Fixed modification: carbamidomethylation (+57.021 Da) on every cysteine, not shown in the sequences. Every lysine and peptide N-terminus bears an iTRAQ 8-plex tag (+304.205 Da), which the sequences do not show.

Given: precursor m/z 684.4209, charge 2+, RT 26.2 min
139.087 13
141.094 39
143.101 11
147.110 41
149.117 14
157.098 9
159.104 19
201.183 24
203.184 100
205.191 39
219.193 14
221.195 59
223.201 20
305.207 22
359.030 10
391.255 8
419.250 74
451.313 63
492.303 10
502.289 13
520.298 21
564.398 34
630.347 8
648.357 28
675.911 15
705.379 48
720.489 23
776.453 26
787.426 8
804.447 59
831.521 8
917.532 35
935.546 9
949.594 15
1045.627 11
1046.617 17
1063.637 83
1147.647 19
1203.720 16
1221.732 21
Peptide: NTQGVLK
Match confidence: 99%
Other possibilities: n/a
Elemental formula: C46[13C]14H106N16[15N]2O17 | Precursor error: -8.9 ppm | Cleavages seen: 6 of 6 | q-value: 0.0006 | Residues the ladder does not order: none
Interpreted peaks: 157.098 is internal GV; 391.255 is a1; 419.250 is b1; 451.313 is y1; 492.303 is a2; 502.289 is b2-H2O; 520.298 is b2; 564.398 is y2; 630.347 is b3-H2O; 648.357 is b3; 675.911 is precursor-NH3++; 705.379 is b4; 720.489 is y4; 776.453 is a5; 787.426 is b5-NH3; 804.447 is b5; 831.521 is y5-NH3; 917.532 is b6; 949.594 is y6

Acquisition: The sample is from Sus scrofa domesticus. Conditions of this sample: run type: fraction series; strain: Duroc x Landrace x Large White crossbred; material: longissimus dorsi skeletal muscle; multiplexed diets: control (1.31% lysine), lysine deficiency (0.83% lysine), lysine rescue, pooled reference; fraction: 14. The digesting enzyme was trypsin. Spectra were acquired by HCD fragmentation; the instrument was Orbitrap Fusion.